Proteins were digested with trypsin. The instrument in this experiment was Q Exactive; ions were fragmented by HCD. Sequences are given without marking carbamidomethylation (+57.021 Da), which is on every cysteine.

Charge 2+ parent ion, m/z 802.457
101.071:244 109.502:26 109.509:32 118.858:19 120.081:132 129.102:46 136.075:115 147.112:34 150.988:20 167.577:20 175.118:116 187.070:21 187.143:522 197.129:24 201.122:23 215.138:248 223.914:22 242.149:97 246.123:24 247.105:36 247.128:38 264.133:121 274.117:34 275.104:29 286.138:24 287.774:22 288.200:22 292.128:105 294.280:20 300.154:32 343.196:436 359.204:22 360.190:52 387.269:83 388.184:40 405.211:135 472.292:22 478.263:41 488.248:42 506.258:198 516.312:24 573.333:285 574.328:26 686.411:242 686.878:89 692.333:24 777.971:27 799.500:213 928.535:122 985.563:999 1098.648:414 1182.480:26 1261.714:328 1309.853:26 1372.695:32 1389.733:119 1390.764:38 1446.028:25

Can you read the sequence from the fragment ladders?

From precursor m/z 802.457 and charge 2+, the neutral mass comes to 1602.899 Da.

y series (read from the C-terminus; start 19.018, water plus a proton):
y1 175.118: +156.100 = R
y2 288.200: +113.082 = L/I
y3 387.269: +99.069 = V
y4 516.312: +129.043 = E
y5 573.333: +57.021 = G
y6 686.411: +113.078 = L/I
y7 799.500: +113.089 = L/I
y8 928.535: +129.035 = E
y9 985.563: +57.028 = G
y10 1098.648: +113.085 = L/I
y11 1261.714: +163.066 = Y
Whole peptide (MH+) minus the last y ion: 342.19 = a gap, perhaps R + W

With a proton (1.007) as the starting point, the b ladder from the N-terminus reads:
b2 215.138: +214.131 = a gap, perhaps L/I + T
b3 343.196: +128.058 = Q
b4 506.258: +163.062 = Y

Together the steps give [gap 214.131]QYLGELLGEVLR, with each open stretch written as its mass. Leu and Ile weigh the same, so both are written L.

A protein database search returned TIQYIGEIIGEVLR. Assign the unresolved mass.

214.131 = TI (calculated 214.132)
The peptide's calculated mass is 1602.898 Da.

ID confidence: firm
Peaks accounted for: y_1 175.118, y_2 288.200, y_3 387.269, y_4 516.312, y_5 573.333, y_6 686.411, y_7 799.500, y_8 928.535, y_9 985.563, y_10 1098.648, y_11 1261.714, b_2 215.138, b_3 343.196, b_4 506.258, y_12-NH3 2+ 686.878, b_2-H2O 197.129, b_4-H2O 488.248, a_2 187.143, a_4 478.263, int GE 187.070, int IQ 242.149, int QY-CO 264.133, int GEV 286.138, int QY 292.128, int IGE 300.154, int IQY 405.211, immonium Q 101.071, immonium Y 136.075